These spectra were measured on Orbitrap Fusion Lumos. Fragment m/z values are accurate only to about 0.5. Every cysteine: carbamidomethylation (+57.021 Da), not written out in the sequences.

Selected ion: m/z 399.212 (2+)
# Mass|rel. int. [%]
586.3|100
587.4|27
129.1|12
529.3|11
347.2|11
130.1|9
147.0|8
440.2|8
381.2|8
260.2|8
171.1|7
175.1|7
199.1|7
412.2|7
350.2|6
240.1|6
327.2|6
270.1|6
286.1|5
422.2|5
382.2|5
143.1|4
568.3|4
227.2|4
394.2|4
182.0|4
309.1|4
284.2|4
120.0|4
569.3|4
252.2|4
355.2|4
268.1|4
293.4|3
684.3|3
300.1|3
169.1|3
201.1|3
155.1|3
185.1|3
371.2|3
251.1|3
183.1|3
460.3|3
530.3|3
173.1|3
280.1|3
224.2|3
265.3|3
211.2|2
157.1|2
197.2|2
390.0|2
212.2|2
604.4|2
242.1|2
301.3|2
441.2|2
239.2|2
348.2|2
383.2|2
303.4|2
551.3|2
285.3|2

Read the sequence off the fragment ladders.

The neutral mass is 796.409 Da for the 2+ precursor at m/z 399.212.

y-ion ladder, read starting at the C-terminus, from H2O plus a proton (19.018):
y1 147.0: +128.0 = K/Q
y2 260.2: +113.2 = L/I
y3 347.2: +87.0 = S
y4 460.3: +113.1 = L/I
y6 684.3: +224.0 = a gap (could be H + S, in either order)
Last y -> MH+ (whole peptide): 113.1 = L/I

Sequence with mass gaps: L[gap 224.0]LSL(K/Q). L = Leu or Ile.

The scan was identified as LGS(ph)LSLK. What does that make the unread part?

- GS(ph): calculated 224.020, observed 224.0
Whole peptide: calculated 796.410 Da, measured 796.409.

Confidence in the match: 0.99
Marked peaks: 147.0 y1, 260.2 y2, 347.2 y3, 460.3 y4, 684.3 y6, 171.1 b2, 129.1 y1-18, 529.3 y5-98, 586.3 y6-98, 240.1 b3-98, 440.2 b5-98, 143.1 a2, 441.2 b5-98+i, 530.3 y5-98+i, 587.4 y6-98+i